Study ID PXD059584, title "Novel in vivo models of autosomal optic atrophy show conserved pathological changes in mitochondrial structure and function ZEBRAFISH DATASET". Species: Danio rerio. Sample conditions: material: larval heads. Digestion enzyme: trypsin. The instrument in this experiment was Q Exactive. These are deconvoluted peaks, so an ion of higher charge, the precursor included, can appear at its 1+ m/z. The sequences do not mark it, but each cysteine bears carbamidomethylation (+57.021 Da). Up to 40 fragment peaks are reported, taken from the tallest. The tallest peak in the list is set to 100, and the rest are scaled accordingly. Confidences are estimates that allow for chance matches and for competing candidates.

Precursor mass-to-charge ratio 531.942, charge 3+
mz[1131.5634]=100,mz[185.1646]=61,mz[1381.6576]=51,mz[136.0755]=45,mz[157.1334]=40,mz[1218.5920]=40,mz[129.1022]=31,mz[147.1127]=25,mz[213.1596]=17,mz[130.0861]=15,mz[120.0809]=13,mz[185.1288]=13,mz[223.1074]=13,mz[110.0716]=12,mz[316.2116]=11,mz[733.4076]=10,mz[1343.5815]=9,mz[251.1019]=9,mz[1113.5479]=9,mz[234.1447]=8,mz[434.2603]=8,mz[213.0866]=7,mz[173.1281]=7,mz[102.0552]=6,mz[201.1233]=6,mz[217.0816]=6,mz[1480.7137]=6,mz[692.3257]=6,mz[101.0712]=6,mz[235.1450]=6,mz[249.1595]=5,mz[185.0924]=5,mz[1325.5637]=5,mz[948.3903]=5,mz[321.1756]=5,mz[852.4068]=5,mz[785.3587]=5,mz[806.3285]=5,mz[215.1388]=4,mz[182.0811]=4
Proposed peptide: IVYSPEEARDISSK
How sure: very strong, 99%
Molecular formula: C69H112N18O25; Calculated mass: 1592.8046 Da; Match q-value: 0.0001; Organism: Danio rerio; Measured neutral mass: 1592.804 Da; Stretches of unproven order: P5-D10
Labelled peaks:
  147.1127 y1+
  234.1447 y2+
  321.1756 y3+
  434.2603 y4+
  1131.5634 y10+
  1218.5920 y11+
  1381.6576 y12+
  1480.7137 y13+
  213.1596 b2+
  129.1022 y1-H2O+
  130.0861 y1-NH3+
  1113.5479 y10-H2O+
  185.1646 a2+
  173.1281 internal IS-CO
  185.0924 internal SP
  201.1233 internal IS
  223.1074 internal YS-CO
  251.1019 internal YS
  102.0552 imm. E
  136.0755 imm. Y